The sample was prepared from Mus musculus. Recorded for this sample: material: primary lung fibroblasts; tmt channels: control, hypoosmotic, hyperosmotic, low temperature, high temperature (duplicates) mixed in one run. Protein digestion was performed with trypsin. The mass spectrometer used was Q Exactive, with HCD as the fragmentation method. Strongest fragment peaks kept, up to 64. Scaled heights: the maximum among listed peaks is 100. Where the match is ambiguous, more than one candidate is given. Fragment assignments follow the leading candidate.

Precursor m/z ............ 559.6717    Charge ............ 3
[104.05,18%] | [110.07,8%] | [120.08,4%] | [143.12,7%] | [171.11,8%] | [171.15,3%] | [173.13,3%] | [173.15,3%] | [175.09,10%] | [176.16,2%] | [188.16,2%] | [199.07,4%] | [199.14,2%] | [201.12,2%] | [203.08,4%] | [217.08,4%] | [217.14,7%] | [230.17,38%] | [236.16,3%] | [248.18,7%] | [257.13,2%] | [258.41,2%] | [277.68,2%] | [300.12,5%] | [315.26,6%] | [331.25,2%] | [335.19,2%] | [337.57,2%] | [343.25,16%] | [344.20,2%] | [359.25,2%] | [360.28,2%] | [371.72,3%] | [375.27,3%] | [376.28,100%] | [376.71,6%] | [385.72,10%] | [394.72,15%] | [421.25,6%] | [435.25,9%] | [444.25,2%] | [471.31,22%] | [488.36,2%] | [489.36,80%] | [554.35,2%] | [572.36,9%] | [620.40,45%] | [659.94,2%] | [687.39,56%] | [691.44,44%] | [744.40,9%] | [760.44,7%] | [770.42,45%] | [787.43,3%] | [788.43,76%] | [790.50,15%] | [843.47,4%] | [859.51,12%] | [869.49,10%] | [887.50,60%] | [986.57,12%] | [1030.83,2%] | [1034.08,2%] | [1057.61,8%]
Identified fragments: 376.28 y1 +K[TMT6plex]; 489.36 y2 +L; 620.40 y3 +M; 691.44 y4 +A; 790.50 y5 +V; 343.25 b1 +[TMT6plex]-I; 471.31 b2 +Q; 572.36 b3 +T; 687.39 b4 +D; 788.43 b5 +T; 887.50 b6 +V; 986.57 b7 +V; 1057.61 b8 +A; 359.25 y1-NH3; 554.35 b3-H2O; 770.42 b5-H2O; 869.49 b6-H2O; 315.26 a1; 760.44 a5; 859.51 a6; 143.12 int(VA-CO); 171.11 int(VA); 171.15 int(VV-CO); 173.13 int(TV-CO); 175.09 int(AM-CO); 199.07 int(TD-H2O); 199.14 int(VV); 201.12 int(TV); 203.08 int(AM); 217.08 int(TD); 104.05 imm M; 230.17 tag ion
Proposed peptide: [TMT6plex]-IQTDTVVAMLK[TMT6plex]
Reliability: 99%
Chemical formula: C69[13C]8H135N15[15N]2O21S
Calculated monoisotopic mass: 1675.9948 Da
Explained intensity: 84%
Bond coverage: 10 of 10
Taxon: Mus musculus
Neutral mass: 1675.993 Da